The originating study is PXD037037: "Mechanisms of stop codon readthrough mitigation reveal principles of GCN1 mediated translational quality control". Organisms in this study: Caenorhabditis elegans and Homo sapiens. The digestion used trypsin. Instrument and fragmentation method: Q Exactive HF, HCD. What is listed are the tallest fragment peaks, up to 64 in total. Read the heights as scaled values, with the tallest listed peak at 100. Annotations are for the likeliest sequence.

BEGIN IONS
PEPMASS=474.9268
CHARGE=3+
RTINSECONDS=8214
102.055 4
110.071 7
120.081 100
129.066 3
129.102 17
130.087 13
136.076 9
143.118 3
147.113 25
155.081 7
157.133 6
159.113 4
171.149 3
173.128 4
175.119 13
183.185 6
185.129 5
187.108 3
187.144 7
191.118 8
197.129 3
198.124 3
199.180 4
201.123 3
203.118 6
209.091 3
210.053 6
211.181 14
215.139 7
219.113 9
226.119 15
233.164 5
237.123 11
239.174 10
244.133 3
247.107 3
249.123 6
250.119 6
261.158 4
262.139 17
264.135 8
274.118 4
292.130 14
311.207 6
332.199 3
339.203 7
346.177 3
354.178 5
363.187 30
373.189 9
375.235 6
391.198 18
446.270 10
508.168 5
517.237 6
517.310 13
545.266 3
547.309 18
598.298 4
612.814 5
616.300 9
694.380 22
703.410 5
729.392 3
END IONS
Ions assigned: 147.113 -> y1, 262.139 -> y2, 363.187 -> y3, 547.309 -> y5, 694.380 -> y6, 292.130 -> b2, 391.198 -> b3, 545.266 -> b5, 729.392 -> b7, 129.102 -> y1-H2O, 130.087 -> y1-NH3, 274.118 -> b2-H2O, 373.189 -> b3-H2O, 598.298 -> b6-H2O, 264.135 -> a2, 129.066 -> int(GA), 155.081 -> int(PG), 157.133 -> int(AI-CO), 185.129 -> int(AI), 187.144 -> int(IT-CO), 191.118 -> int(FA-CO), 197.129 -> int(VP), 215.139 -> int(IT), 219.113 -> int(FA), 226.119 -> int(PGA), 233.164 -> int(IF-CO), 261.158 -> int(IF), 332.199 -> int(AIF), 339.203 -> int(PGAI), 120.081 -> immonium F, 136.076 -> immonium Y
Candidates, best first:
* QYVPGAIFAITDK [almost certain, 99%]
PTMs: none; Formula: C67H103N15O19; Backbone bonds with an ion: 8 of 12; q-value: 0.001; Protein: VWFA domain-containing protein (CELE_T19D12.4, O76836); Position in protein: 284-296; Protein's organism: Caenorhabditis elegans